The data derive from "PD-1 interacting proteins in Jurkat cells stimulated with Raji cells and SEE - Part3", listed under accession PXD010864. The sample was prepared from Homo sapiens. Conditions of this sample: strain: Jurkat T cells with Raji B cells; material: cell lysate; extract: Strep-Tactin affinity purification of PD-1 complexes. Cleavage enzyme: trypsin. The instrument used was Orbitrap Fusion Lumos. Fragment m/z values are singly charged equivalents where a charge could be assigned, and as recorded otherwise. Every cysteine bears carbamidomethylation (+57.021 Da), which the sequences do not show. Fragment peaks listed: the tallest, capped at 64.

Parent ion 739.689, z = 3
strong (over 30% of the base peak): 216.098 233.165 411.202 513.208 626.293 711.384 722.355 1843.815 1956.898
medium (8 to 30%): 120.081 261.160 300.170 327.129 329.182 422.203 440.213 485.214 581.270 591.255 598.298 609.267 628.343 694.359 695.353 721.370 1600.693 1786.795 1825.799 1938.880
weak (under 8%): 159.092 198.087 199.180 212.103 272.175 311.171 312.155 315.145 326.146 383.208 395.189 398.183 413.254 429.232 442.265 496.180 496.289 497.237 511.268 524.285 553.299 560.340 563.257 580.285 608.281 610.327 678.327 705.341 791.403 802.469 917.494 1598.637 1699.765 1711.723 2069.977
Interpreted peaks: 120.081 -> Imm-F, 233.165 -> a2+, 261.160 -> b2+, 413.254 -> b4-H2O+, 560.340 -> y5+, 802.469 -> y7+, 917.494 -> y8+, 1600.693 -> y14+, 1699.765 -> y15+, 1786.795 -> y16+, 1825.799 -> y17-H2O+, 1843.815 -> y17+, 1938.880 -> y18-H2O+, 1956.898 -> y18+, 2069.977 -> y19+
Candidate sequences:
1) FIIGSVSEDNSEDEISNLVK with a sodium ion in place of a proton (+21.982 Da); the site is not settled (tentative, 40%)
2) another sequence or form (tentative, 60%)
Observed mass: 2216.045 Da